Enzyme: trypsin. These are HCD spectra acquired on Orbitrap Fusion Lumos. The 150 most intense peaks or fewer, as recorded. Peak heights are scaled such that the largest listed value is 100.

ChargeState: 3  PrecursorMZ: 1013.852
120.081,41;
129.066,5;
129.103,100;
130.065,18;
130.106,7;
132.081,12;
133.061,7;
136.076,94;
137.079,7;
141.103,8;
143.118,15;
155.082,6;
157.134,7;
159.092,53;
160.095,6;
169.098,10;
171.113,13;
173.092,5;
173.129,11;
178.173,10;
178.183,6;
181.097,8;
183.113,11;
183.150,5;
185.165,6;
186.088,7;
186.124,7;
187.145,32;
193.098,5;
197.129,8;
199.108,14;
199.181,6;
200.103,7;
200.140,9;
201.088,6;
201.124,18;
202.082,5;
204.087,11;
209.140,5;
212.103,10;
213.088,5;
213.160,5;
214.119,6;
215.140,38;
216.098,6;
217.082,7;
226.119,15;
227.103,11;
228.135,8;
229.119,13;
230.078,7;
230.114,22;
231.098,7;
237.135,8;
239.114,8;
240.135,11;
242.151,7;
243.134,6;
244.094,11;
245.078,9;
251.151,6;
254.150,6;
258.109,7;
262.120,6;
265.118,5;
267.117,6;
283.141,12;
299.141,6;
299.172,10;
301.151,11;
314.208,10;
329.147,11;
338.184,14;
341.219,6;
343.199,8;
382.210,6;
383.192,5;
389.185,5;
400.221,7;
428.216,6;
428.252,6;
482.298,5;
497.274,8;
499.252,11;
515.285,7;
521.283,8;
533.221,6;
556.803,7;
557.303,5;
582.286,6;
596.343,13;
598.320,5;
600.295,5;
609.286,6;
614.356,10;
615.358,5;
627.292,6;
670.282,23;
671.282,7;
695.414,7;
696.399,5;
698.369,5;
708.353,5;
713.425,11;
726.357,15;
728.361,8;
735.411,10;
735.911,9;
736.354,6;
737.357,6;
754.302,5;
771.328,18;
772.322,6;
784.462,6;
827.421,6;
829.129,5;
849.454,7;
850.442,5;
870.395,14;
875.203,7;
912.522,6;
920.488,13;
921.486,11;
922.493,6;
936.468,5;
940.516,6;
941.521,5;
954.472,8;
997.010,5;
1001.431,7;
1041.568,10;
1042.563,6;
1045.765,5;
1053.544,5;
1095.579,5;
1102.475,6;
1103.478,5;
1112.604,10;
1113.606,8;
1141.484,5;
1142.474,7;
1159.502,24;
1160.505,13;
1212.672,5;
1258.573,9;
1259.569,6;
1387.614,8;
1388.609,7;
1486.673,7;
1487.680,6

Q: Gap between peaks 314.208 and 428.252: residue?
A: The gap comes to 114.044. The residue that fits is asparagine (N), residue mass 114.043.

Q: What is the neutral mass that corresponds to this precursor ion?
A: The neutral mass is 3038.534 Da, from (m/z − 1.00728) × 3.

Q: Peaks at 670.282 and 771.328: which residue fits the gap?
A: The gap amounts to 101.046; the matching residue is threonine (T) at residue mass 101.048.

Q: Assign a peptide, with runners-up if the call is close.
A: TLVNSVVAQEAVTQIVEVGTMVTHVGDEN
Estimated probability: 99%
Close rivals: nothing close

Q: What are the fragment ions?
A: 133.061 y1; 187.145 a2; 197.129 b2-H2O; 215.140 b2; 244.094 y2-H2O; 245.078 y2-NH3; 283.141 internal-VNS-H2O; 299.172 internal-VAQ; 301.151 internal-VNS; 314.208 b3; 329.147 internal-AQE; 338.184 internal-VTH; 341.219 internal-QIV; 343.199 internal-TQI; 389.185 internal-VGTM; 400.221 internal-VNSV; 428.216 internal-VAQE; 428.252 b4; 497.274 b5-H2O; 515.285 b5; 533.221 y5; 596.343 b6-H2O; 614.356 b6; 615.358 b6 13C; 670.282 y6; 671.282 y6 13C; 695.414 b7-H2O; 696.399 b7-NH3; 713.425 b7; 754.302 y7-NH3; 771.328 y7; 784.462 b8; 870.395 y8; 912.522 b9; 1001.431 y9; 1041.568 b10; 1042.563 b10 13C; 1095.579 b11-NH3; 1102.475 y10; 1103.478 y10 13C; 1112.604 b11; 1113.606 b11 13C; 1141.484 y11-H2O; 1142.474 y11-NH3; 1159.502 y11; 1160.505 y11 13C; 1258.573 y12; 1259.569 y12 13C; 1387.614 y13; 1388.609 y13 13C; 1486.673 y14; 1487.680 y14 13C

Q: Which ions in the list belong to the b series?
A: b2, b3, b4, b5, b6, b7, b8, b9, b10 and b11.

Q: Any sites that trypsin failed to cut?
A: No site was missed.